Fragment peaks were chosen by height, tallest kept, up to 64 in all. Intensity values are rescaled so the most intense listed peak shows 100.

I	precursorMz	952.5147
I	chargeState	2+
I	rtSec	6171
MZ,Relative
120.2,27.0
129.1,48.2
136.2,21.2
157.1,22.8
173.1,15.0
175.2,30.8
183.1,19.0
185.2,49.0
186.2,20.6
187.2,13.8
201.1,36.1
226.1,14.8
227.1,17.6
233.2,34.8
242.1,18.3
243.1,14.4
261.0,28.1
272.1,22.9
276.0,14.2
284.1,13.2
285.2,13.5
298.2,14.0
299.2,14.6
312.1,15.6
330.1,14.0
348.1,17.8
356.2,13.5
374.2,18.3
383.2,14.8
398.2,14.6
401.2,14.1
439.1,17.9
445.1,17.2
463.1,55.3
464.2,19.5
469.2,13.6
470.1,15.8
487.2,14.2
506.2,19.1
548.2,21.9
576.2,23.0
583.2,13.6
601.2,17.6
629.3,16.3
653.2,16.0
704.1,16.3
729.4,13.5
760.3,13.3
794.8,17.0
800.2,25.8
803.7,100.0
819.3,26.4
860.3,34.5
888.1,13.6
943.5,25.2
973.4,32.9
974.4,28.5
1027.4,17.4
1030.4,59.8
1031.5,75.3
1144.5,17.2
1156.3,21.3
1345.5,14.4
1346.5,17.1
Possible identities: no confident match
Neutral mass: 1903.015 Da

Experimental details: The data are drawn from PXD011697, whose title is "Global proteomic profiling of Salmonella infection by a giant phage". The sample was obtained from Salmonella phage SPN3US. Sample conditions: material: cells; medium: M9CA medium with glucose. Enzyme: trypsin. Acquired on Orbitrap Fusion Lumos. Low-resolution MS/MS; allow 0.5 m/z on fragment masses.